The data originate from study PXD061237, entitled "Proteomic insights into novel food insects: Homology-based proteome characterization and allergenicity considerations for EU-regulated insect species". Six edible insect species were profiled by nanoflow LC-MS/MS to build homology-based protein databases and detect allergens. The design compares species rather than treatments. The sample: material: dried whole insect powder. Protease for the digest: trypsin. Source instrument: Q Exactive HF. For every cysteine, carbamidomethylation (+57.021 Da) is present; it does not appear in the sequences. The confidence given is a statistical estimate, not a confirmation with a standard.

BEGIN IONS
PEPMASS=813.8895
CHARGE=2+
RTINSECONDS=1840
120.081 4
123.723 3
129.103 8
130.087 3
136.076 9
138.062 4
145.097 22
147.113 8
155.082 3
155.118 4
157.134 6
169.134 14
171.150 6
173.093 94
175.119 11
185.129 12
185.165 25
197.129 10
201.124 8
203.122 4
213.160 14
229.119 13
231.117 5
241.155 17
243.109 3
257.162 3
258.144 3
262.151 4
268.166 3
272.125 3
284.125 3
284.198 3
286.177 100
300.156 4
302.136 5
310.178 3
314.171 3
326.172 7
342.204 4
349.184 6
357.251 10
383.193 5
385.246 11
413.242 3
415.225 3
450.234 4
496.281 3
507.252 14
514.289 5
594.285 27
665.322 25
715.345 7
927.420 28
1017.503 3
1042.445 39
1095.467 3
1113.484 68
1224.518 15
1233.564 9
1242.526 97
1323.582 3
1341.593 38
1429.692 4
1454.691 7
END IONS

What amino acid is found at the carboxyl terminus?
R, that is, arginine.

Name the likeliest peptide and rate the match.
TALVEADDFASGTSSR 99%

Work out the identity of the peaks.
120.081 immonium F
145.097 a2
155.082 b2-H2O
157.134 internal-AL-CO
173.093 b2
175.119 y1
185.129 internal-AL
185.165 internal-LV-CO
201.124 internal-VE-CO
213.160 internal-LV
229.119 internal-VE
262.151 y2
268.166 b3-H2O
284.198 internal-ALV
286.177 b3
300.156 internal-VEA
342.204 internal-LVE
349.184 y3
357.251 a4
385.246 b4
413.242 internal-ALVE
450.234 y4
496.281 b5-H2O
507.252 y5
514.289 b5
594.285 y6
665.322 y7
927.420 y9
1042.445 y10
1095.467 y11-H2O
1113.484 y11
1224.518 y12-H2O
1242.526 y12
1323.582 y13-H2O
1341.593 y13
1454.691 y14

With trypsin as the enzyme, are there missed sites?
Count: 0.

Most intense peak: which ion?
m/z 286.177 = b3; the first 3 residues (TAL), charge 1+.

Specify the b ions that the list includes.
b2, b3, b4 and b5.